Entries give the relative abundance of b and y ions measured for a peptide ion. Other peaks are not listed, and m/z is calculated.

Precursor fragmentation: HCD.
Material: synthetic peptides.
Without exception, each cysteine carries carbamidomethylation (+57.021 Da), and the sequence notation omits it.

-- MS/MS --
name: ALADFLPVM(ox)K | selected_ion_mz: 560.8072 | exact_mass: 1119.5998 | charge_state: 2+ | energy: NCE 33
n	ProductMz	Abund (%)	annotation
1	147.113	3	y1
2	185.128	55	b2
3	256.166	7	b3
4	294.148	19	y2
5	371.193	6	b4
6	393.217	3	y3
7	490.269	100	y4
8	518.261	4	b5
9	603.353	21	y5
10	750.422	14	y6
11	865.449	18	y7
12	936.486	33	y8

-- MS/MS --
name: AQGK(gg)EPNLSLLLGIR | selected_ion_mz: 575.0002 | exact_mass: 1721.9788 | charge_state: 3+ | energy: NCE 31
n	ProductMz	Abund (%)	annotation
1	175.119	13	y1
2	200.103	43	b2
3	257.124	6	b3
4	286.200	2	y5^2
5	288.203	4	y2
6	345.224	67	y3
7	420.204	6	b7^2
8	458.309	91	y4
9	476.746	11	b8^2
10	499.262	5	b4
11	520.262	8	b9^2
12	548.348	9	y10^2
13	571.393	94	y5
14	576.804	5	b10^2
15	628.305	19	b5
16	633.346	4	b11^2
17	684.477	72	y6
18	733.938	3	y12^2
19	762.449	18	y13^2
20	771.509	100	y7
21	839.401	17	b7
22	884.593	19	y8
23	952.485	7	b8
24	998.636	6	y9
25	1039.517	6	b9
26	1095.688	31	y10
27	1152.601	6	b10
28	1224.731	5	y11

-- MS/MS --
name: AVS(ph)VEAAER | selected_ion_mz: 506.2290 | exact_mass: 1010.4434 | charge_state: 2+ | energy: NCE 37
n	ProductMz	Abund (%)	annotation
1	171.113	17	b2
2	175.119	28	y1
3	288.143	2	y5^2
4	304.162	5	y2
5	338.111	7	b3
6	375.199	15	y3
7	446.236	58	y4
8	575.278	100	y5
9	674.347	30	y6
10	841.345	8	y7

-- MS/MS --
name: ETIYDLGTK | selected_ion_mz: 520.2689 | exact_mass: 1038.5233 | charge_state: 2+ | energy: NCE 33
n	ProductMz	Abund (%)	annotation
1	147.113	8	y1
2	231.098	8	b2
3	248.160	8	y2
4	305.182	25	y3
5	348.682	2	y6^2
6	405.224	2	y7^2
7	418.266	41	y4
8	533.293	46	y5
9	696.356	100	y6
10	809.440	31	y7
11	910.488	4	y8

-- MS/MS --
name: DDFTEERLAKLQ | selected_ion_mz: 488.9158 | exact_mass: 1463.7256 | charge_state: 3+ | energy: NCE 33
n	ProductMz	Abund (%)	annotation
1	147.076	57	y1
2	231.061	38	b2
3	260.160	29	y2
4	364.742	5	y6^2
5	378.130	2	b3
6	388.255	7	y3
7	429.264	24	y7^2
8	459.293	4	y4
9	493.785	37	y8^2
10	544.309	100	y9^2
11	572.377	2	y5
12	617.843	57	y10^2
13	675.357	5	y11^2
14	857.520	2	y7
15	986.563	3	y8
16	1087.611	2	y9

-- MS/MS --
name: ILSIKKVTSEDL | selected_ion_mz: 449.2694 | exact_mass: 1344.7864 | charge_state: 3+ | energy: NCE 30
n	ProductMz	Abund (%)	annotation
1	132.102	100	y1
2	227.175	36	b2
3	247.129	20	y2
4	314.207	11	b3
5	442.302	3	b8^2
6	463.203	1	y4
7	516.800	4	y9^2
8	550.340	10	b10^2
9	560.316	21	y10^2
10	607.853	57	b11^2
11	616.858	21	y11^2
12	782.550	2	b7
13	791.415	2	y7
14	919.509	4	y8

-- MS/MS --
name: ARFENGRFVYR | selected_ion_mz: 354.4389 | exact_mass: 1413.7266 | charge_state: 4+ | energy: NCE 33
n	ProductMz	Abund (%)	annotation
1	175.119	100	y1
2	228.146	93	b2
3	292.663	5	y4^2
4	338.182	76	y2
5	375.214	36	b3
6	399.224	71	y6^2
7	416.215	15	b7^2
8	437.251	25	y3
9	448.570	12	y10^3
10	456.246	68	y7^2
11	504.257	24	b4
12	520.767	10	y8^2
13	584.319	53	y4
14	594.301	14	y9^2

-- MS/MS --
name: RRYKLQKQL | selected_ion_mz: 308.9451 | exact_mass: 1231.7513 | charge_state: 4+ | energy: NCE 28
n	ProductMz	Abund (%)	annotation
1	132.102	20	y1
2	157.108	11	b2^2
3	202.127	3	b4^3
4	238.640	10	b3^2
5	239.822	7	b5^3
6	260.160	2	y2
7	282.508	3	b6^3
8	302.688	60	b4^2
9	313.210	4	b2
10	325.207	42	b7^3
11	359.230	23	b5^2
12	359.557	4	y8^3
13	367.893	37	b8^3
14	388.255	4	y3
15	423.259	83	b6^2
16	476.273	8	b3
17	487.306	100	b7^2
18	604.368	3	b4
19	717.452	2	b5
20	845.510	1	b6

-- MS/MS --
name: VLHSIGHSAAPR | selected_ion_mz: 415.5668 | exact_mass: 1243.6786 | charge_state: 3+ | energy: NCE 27
n	ProductMz	Abund (%)	annotation
1	175.119	2	y1
2	213.160	12	b2
3	272.172	5	y2
4	319.672	8	y6^2
5	343.209	14	y3
6	348.183	11	y7^2
7	350.219	16	b3
8	372.711	12	b7^2
9	404.725	5	y8^2
10	414.246	28	y4
11	416.227	23	b8^2
12	437.251	3	b4
13	448.241	56	y9^2
14	451.746	2	b9^2
15	487.264	1	b10^2
16	501.278	65	y5
17	516.770	100	y10^2
18	573.312	10	y11^2
19	607.356	5	b6
20	638.337	3	y6
21	695.358	16	y7
22	808.442	9	y8
23	895.474	10	y9

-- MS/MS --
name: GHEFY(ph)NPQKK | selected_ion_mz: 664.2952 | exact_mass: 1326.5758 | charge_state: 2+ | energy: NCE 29
n	ProductMz	Abund (%)	annotation
1	147.113	15	y1
2	195.088	100	b2
3	275.208	14	y2
4	324.130	39	b3
5	471.199	5	b4
6	500.319	17	y4
7	635.784	16	y9^2
8	714.228	5	b5
9	828.271	23	b6
10	857.392	16	y6
11	1004.460	56	y7
12	1053.383	30	b8
13	1133.503	49	y8

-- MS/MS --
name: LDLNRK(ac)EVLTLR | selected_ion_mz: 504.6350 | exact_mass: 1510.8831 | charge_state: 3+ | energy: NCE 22
n	ProductMz	Abund (%)	annotation
1	229.118	21	b2
2	288.203	3	y2
3	301.205	2	y5^2
4	342.202	3	b3
5	389.251	17	y3
6	391.730	5	b6^2
7	456.245	29	b4
8	502.335	36	y4
9	505.785	24	b8^2
10	528.830	7	y8^2
11	562.327	5	b9^2
12	585.851	36	y9^2
13	601.403	19	y5
14	642.393	100	y10^2
15	699.907	76	y11^2
16	730.446	6	y6
17	782.452	1	b6
18	911.495	7	b7
19	1010.563	4	b8

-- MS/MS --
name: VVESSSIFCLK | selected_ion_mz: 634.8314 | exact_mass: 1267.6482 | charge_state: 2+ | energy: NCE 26
n	ProductMz	Abund (%)	annotation
1	147.113	5	y1
2	199.144	79	b2
3	260.197	4	y2
4	328.187	16	b3
5	415.219	5	b4
6	420.228	11	y3
7	502.251	2	b5
8	535.763	5	y9^2
9	567.296	28	y4
10	585.297	6	y10^2
11	589.283	1	b6
12	680.380	9	y5
13	767.412	18	y6
14	854.444	20	y7
15	941.476	44	y8
16	1070.519	100	y9
17	1169.587	6	y10

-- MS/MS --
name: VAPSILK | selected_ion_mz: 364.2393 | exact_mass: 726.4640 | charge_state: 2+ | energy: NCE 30
n	ProductMz	Abund (%)	annotation
1	147.113	24	y1
2	171.113	40	b2
3	260.197	34	y2
4	279.186	71	y5^2
5	373.281	16	y3
6	460.313	40	y4
7	557.366	100	y5
8	628.403	24	y6

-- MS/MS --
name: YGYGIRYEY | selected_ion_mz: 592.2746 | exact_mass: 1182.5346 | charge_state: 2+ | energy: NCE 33
n	ProductMz	Abund (%)	annotation
1	182.081	19	y1
2	221.092	29	b2
3	384.155	3	b3
4	441.177	3	b4
5	482.232	3	y7^2
6	501.738	4	b8^2
7	630.288	18	y4
8	710.362	8	b6
9	743.372	17	y5
10	800.394	100	y6
11	873.425	2	b7
12	963.457	55	y7
13	1002.468	13	b8
14	1020.479	95	y8